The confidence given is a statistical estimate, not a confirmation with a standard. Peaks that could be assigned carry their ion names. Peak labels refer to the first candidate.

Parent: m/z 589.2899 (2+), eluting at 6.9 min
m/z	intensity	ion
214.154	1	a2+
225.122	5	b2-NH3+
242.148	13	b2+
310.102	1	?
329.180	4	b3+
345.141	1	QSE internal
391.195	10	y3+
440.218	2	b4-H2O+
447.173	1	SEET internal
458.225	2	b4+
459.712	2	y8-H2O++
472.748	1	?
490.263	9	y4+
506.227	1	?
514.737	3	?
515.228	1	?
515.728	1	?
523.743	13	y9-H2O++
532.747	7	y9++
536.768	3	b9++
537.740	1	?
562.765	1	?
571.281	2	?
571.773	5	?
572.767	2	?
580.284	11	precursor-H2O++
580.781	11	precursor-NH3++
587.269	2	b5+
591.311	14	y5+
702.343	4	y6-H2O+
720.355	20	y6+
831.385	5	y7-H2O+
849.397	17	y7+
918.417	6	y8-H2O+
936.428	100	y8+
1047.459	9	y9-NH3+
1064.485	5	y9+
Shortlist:
  LQSEETVRES - very high
Chemical formula: C47H80N14O21 | Share of listed intensity explained: 93% | Cleavages seen: 8 of 9 | Protein match: Seminal vesicle secretory protein 4 (Svs4, P18419) | Protein positions: 29-38 | Residues whose order the peaks leave open: R8-E9

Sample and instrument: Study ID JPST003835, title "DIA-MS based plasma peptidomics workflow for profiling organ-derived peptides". The sample was obtained from Mus musculus. Sample conditions: material: muscle; extract: endogenous peptide extract. There was no protease digestion in this experiment. MS used: timsTOF HT.